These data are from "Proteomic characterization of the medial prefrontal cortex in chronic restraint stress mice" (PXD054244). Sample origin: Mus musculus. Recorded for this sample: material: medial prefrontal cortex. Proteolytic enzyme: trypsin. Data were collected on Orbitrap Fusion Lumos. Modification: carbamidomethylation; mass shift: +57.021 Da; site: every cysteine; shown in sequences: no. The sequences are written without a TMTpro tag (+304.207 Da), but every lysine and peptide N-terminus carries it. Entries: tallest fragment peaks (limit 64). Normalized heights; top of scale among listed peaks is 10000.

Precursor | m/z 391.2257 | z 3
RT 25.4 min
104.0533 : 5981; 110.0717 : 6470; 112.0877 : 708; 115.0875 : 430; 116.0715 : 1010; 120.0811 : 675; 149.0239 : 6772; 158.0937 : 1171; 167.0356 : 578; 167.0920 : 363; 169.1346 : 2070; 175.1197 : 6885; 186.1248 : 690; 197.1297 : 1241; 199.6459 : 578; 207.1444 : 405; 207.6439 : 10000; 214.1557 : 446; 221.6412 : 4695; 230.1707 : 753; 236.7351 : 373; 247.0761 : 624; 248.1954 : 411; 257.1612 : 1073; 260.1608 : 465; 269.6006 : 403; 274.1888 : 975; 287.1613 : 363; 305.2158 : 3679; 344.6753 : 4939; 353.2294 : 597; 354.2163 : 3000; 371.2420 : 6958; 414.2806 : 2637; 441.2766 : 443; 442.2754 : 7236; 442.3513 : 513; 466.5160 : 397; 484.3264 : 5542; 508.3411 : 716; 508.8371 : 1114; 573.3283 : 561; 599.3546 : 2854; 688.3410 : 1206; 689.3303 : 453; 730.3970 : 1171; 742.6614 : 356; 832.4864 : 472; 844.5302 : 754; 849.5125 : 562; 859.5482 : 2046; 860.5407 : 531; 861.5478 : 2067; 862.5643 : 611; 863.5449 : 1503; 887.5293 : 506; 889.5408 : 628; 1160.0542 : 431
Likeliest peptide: HMDIPVR
P(correct): 0.99
Close rivals: none close
Molecular formula: C45[13C]7H87N13[15N]2O13S | Theoretical neutral mass: 1170.6504 Da | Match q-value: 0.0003 | Protein match: 3-hydroxy-3-methylglutaryl-CoA lyase, cytoplasmic (Hmgcll1, Q8JZS7) | Precursor neutral mass: 1170.655 Da
Explained peaks:
104.0533 : 5981 = Imm-M; 110.0717 : 6470 = Imm-H; 112.0877 : 708 = Imm-R-NH3; 115.0875 : 430 = unknown; 116.0715 : 1010 = unknown; 120.0811 : 675 = unknown; 149.0239 : 6772 = unknown; 158.0937 : 1171 = y1-NH3; 167.0356 : 578 = unknown; 167.0920 : 363 = unknown; 169.1346 : 2070 = int(PV-CO); 175.1197 : 6885 = y1; 186.1248 : 690 = y3++; 197.1297 : 1241 = int(PV); 199.6459 : 578 = unknown; 207.1444 : 405 = unknown; 207.6439 : 10000 = unknown; 214.1557 : 446 = unknown; 221.6412 : 4695 = b1++; 230.1707 : 753 = unknown; 236.7351 : 373 = unknown; 247.0761 : 624 = int(MD); 248.1954 : 411 = unknown; 257.1612 : 1073 = y2-NH3; 260.1608 : 465 = unknown; 269.6006 : 403 = unknown; 274.1888 : 975 = y2; 287.1613 : 363 = b2++; 305.2158 : 3679 = tag ion; 344.6753 : 4939 = b3++; 353.2294 : 597 = y3-H2O; 354.2163 : 3000 = y3-NH3; 371.2420 : 6958 = y3; 414.2806 : 2637 = a1; 441.2766 : 443 = unknown; 442.2754 : 7236 = b1; 442.3513 : 513 = unknown; 466.5160 : 397 = unknown; 484.3264 : 5542 = y4; 508.3411 : 716 = unknown; 508.8371 : 1114 = unknown; 573.3283 : 561 = unknown; 599.3546 : 2854 = y5; 688.3410 : 1206 = b3; 689.3303 : 453 = unknown; 730.3970 : 1171 = y6; 742.6614 : 356 = unknown; 832.4864 : 472 = unknown; 844.5302 : 754 = unknown; 849.5125 : 562 = unknown; 859.5482 : 2046 = unknown; 860.5407 : 531 = unknown; 861.5478 : 2067 = unknown; 862.5643 : 611 = unknown; 863.5449 : 1503 = unknown; 887.5293 : 506 = unknown; 889.5408 : 628 = unknown; 1160.0542 : 431 = unknown